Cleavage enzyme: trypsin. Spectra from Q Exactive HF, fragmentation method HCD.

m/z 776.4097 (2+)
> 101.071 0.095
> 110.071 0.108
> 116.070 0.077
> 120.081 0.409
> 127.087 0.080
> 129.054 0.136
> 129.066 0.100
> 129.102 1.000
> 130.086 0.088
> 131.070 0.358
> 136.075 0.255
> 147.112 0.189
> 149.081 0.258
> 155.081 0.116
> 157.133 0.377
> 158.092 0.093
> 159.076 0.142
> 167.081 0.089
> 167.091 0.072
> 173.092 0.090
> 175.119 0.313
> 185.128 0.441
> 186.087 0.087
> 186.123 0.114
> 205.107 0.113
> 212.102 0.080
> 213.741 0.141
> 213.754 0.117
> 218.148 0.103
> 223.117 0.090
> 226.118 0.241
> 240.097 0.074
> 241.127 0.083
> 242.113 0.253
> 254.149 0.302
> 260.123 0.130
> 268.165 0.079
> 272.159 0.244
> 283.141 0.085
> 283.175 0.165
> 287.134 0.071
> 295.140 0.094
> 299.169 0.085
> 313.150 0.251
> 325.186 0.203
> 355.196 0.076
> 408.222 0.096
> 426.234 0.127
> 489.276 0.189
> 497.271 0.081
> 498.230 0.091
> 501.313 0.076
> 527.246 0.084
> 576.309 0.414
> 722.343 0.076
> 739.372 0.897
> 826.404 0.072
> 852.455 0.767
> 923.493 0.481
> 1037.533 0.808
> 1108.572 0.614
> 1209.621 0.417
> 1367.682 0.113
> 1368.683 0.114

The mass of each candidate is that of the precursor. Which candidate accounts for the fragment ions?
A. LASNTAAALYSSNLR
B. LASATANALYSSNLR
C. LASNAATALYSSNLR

B, that is, LASATANALYSSNLR. How many b and y ions does each candidate match? 9 for A, 12 for B and 9 for C.

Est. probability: 99%
Assignments: y6 = 739.372 | y9 = 1037.533 | y7 = 852.455 | y10 = 1108.572 | y8 = 923.493 | b2 = 185.128 | y11 = 1209.621 | y5 = 576.309 | a2 = 157.133 | y1 = 175.119 | b3-H2O = 254.149 | Y immonium = 136.075 | int. SAT-H2O = 242.113 | b3 = 272.159 | b4-H2O = 325.186 | y4 = 489.276 | int. AS = 159.076 | int. SAT = 260.123 | b5-H2O = 426.234 | int. AT-H2O = 155.081 | y13 iso1 = 1368.683 | y13 = 1367.682 | y1-NH3 = 158.092 | int. AT = 173.092 | int. AN = 186.087 | int. NAL = 299.169 | b6-H2O = 497.271 | y6-NH3 = 722.343 | int. TAN = 287.134